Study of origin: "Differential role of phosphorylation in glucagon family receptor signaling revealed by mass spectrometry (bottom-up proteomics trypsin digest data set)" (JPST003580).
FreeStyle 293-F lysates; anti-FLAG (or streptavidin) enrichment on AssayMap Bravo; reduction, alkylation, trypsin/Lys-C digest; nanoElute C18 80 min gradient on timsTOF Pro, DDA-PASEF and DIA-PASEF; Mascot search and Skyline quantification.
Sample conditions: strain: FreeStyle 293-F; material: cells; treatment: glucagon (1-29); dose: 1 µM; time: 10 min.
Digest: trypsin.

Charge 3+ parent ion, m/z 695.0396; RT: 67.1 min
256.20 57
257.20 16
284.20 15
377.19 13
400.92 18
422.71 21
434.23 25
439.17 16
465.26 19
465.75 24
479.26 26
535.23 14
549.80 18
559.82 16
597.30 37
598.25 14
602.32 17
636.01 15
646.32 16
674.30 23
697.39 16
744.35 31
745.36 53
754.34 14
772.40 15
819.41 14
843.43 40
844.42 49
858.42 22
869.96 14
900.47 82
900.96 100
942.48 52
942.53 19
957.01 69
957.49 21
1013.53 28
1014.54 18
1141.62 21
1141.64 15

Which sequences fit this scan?
(cam)-IISSDRDLLAVVFYGTEK, fairly high

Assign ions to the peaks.
900.47 y16++, 957.01 y17++, 256.20 a2, 942.48 y8, 844.42 b7, 843.43 y7, 597.30 y5, 744.35 y6, 1013.53 y9, 479.26 b8++, 434.23 y4, 1141.62 b10, 957.49 b8, 422.71 b7++, 284.20 b2